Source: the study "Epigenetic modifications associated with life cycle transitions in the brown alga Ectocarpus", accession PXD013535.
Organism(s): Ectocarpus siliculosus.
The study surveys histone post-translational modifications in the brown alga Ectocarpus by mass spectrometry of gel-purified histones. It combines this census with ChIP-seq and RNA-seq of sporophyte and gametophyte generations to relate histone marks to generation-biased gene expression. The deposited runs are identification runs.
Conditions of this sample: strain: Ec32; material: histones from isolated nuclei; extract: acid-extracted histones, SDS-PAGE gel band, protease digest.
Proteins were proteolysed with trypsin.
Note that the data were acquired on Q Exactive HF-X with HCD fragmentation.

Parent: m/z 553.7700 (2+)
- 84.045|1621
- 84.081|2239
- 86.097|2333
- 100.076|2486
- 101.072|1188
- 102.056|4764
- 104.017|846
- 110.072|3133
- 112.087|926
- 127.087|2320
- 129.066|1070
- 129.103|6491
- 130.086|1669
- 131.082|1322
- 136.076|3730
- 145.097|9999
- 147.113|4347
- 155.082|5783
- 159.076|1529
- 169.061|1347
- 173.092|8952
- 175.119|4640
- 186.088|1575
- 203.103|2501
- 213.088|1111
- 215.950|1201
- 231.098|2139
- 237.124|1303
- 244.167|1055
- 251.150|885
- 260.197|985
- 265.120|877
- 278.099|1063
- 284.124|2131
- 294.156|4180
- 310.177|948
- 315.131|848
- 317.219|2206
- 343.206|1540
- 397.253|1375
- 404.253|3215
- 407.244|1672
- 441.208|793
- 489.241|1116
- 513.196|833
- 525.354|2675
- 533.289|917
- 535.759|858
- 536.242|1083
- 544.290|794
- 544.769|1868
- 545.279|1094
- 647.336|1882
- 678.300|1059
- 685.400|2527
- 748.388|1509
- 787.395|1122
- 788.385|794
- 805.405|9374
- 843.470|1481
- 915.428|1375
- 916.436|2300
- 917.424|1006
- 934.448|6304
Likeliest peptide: ATEGTNESGLK
Probability: 0.99
Matched intensity: 62%
Bond coverage: 9 of 10
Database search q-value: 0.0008
Taxon: Ectocarpus siliculosus
Peptide ends: one end was not made by the enzyme
Residues the ladder does not order: A1-T2
Matched peaks: 84.045 (Imm-E-H2O); 84.081 (Imm-K-NH3); 86.097 (Imm-L/I); 102.056 (Imm-E); 129.103 (y1-H2O); 130.086 (y1-NH3); 131.082 (internal GT-CO); 145.097 (a2); 147.113 (y1); 155.082 (b2-H2O); 159.076 (internal GT); 173.092 (b2); 203.103 (internal TE-CO); 213.088 (internal TE-H2O); 231.098 (internal TE); 260.197 (y2); 284.124 (b3-H2O); 317.219 (y3); 404.253 (y4); 533.289 (y5); 544.769 (parent-H2O 2+); 647.336 (y6); 748.388 (y7); 787.395 (y8-H2O); 788.385 (y8-NH3); 805.405 (y8); 916.436 (y9-H2O); 917.424 (y9-NH3); 934.448 (y9)